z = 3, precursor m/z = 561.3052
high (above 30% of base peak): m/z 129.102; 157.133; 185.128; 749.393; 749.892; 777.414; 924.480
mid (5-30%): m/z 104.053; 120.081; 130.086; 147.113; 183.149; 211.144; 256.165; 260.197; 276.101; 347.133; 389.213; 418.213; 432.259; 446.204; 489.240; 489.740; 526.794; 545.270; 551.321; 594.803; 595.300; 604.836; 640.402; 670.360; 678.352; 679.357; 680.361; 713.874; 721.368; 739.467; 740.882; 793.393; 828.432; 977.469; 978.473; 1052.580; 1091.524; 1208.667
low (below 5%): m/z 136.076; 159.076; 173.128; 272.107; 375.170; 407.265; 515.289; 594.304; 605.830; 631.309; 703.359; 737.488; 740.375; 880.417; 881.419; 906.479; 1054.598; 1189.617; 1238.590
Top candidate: ALASMGVKFPEGSFIK
Estimated confidence: near certain
PTMs: none | Elemental formula: C78H124N18O21S | Calculated monoisotopic mass: 1680.8909 Da | Explained intensity: 72% | Bond coverage: 13 of 15 | From protein: Type II and III secretion system protein (Amuc_1638, B2UM14) | Species: Akkermansia muciniphila | Precursor neutral mass: 1680.894 Da | Stretches of unproven order: A1-L2, G6-V7
Ion assignments: a2 at 157.133, y14^2 13C at 749.892, y14^2 at 749.393, b2 at 185.128, y7 at 777.414, y1-18 at 129.102, y8 at 924.480, y13^2 at 713.874, y9 at 1052.580, immonium F at 120.081, y1 at 147.113, y12^2 at 670.360, y11^2 at 604.836, y5 at 551.321, y2 at 260.197, b3 at 256.165, y9^2 at 526.794, y6 at 680.361, y14-17^2 at 740.882, y7^2 at 389.213, immonium M at 104.053, int GVKF at 432.259, b12^2 13C at 595.300, int SMG at 276.101, b12^2 at 594.803, y11 at 1208.667, y1-17 at 130.086, int PEGSFI at 631.309, y8-18 at 906.479, y3 at 407.265, int SMGV at 375.170, int AS at 159.076
Another precursor seems to contribute: IGKLEVVITVPLPSDYPDRK (4+, m/z 560.57): b6 at 640.402, b7 at 739.467, y7 at 880.417, y8 at 977.469

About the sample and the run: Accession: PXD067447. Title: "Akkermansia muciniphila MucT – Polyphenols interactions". The sample was taken from Akkermansia muciniphila ATCC BAA-835. Sample details: strain: MucT (ATCC BAA-835); material: cells; medium: basal medium; treatment: vehicle control; time: 21 h. For digestion, trypsin was used. Setup: Orbitrap Exploris 480, HCD.